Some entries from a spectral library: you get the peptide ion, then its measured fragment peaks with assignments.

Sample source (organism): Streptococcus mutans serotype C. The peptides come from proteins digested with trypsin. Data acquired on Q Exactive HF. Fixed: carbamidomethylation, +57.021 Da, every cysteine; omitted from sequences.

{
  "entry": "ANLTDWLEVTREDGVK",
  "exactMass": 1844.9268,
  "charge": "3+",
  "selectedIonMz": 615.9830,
  "productMz": [129.066,129.102,130.087,136.076,141.066,143.082,147.113,158.092,159.092,169.061,171.077,175.119,177.102,186.087,188.103,197.129,199.072,200.140,201.123,205.097,215.139,216.098,217.137,243.135,254.149,260.196,273.119,274.117,282.144,300.156,302.113,303.202,303.673,330.166,351.203,373.281,401.206,413.246,444.319,466.253,559.349,573.313,581.276,666.352,672.431,676.360,694.356,723.865,773.477,774.368,774.883,793.426,804.422,830.925,844.520,903.483,934.960,958.571,998.548,1015.578,1032.534,1033.521,1145.613,1146.602],
  "relInt": [20,56,43,47,29,35,68,18,45,43,36,33,38,94,70,15,15,15,14,21,27,64,22,15,27,29,14,14,15,17,19,31,53,15,14,14,17,13,36,49,25,16,23,30,44,16,20,35,73,38,25,13,20,20,49,28,14,27,15,100,51,17,40,14],
  "label": ["","y1-H2O","y1-NH3","","","","y1","a2","imm(W)","b2-NH3","","","","b2","","","","","","","","","","","","","","","b3-NH3","","","y3","","int. LTD","","","y4-NH3","","","","","y10 2+","","y11 2+","","","","y12 2+","","","","","y7","y14 2+","","y8","","","","","y9","","y10",""]
}
Assignment confidence: 0.99

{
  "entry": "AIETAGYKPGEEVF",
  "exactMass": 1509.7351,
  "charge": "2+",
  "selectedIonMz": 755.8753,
  "productMz": [120.081,129.102,136.076,147.113,157.133,166.086,173.093,185.128,201.123,203.067,213.088,226.119,235.108,265.155,284.123,303.648,314.173,341.147,397.206,413.166,468.245,512.235,541.261,640.326,651.348,677.312,761.346,805.404,832.386,860.411,1025.484,1062.469,1096.525,1197.563,1246.583,1247.601],
  "relInt": [36,37,16,6,100,21,5,58,7,5,8,5,9,8,26,24,7,7,5,20,7,26,16,19,44,58,7,17,10,7,19,7,10,17,20,7],
  "label": ["imm(F)","","imm(Y)","","a2","y1","int. TA","b2","","","","","","y2","int. PGE","","b3","","b4-H2O","int. PGEE","b5-H2O","int. PGEEV","","","","y6","","y7","","","y9","","y10","y11","b12",""]
}
Assignment confidence: 0.99

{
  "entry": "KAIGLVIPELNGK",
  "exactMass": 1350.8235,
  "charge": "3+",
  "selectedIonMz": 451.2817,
  "productMz": [120.082,129.102,136.075,147.112,199.107,227.103,268.615,329.181,414.240,431.262,483.330,554.406,560.306,582.399,657.358,658.371],
  "relInt": [21,20,15,15,13,19,12,36,13,36,20,17,19,94,100,38],
  "label": ["","y1-H2O","","y1","int. PE-CO","int. PE","","y6 2+","y4-NH3","y4","b5","a6","y5","b6","y6",""]
}
Assignment confidence: 0.99